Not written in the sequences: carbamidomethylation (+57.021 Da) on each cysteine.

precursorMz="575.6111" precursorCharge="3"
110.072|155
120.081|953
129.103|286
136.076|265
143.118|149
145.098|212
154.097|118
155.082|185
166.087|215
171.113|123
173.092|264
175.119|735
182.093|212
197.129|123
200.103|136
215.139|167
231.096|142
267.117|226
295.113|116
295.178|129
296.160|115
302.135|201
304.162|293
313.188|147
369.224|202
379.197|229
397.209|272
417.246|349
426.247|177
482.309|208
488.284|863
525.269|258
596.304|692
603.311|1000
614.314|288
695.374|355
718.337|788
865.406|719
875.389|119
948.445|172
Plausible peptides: {"QALTEAVM(+15.99)FDDAIER": "confident"}
PTMs: oxidation on M8; Chemical formula: C73H117N19O27S; Error: +1.6 ppm; Matched intensity: 79%; From protein: Intestinal-type alkaline phosphatase (ALPI, P09923); Species: Homo sapiens; Neutral mass: 1723.811 Da; Order taken from the database: Q1-A2, T4-A6, V7-M8
Peak annotations:
120.081 imm(F)
143.118 int(AV-CO)
171.113 int(AV)
175.119 y1
182.093 b2-H2O
197.129 int(LT-H2O)
200.103 b2
215.139 int(LT)
231.096 int(TE)
267.117 int(M(+15.99)F-CO)
295.113 int(M(+15.99)F)
295.178 b3-H2O
296.160 b3-NH3
302.135 int(TEA)
304.162 y2
313.188 b3
397.209 b4-NH3
417.246 y3
488.284 y4
525.269 b5-H2O
596.304 b6-H2O
603.311 y5
614.314 b6
695.374 b7-H2O
718.337 y6
865.406 y7
948.445 y8-CH4SO

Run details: Sample origin: Homo sapiens. Ions fragmented via HCD.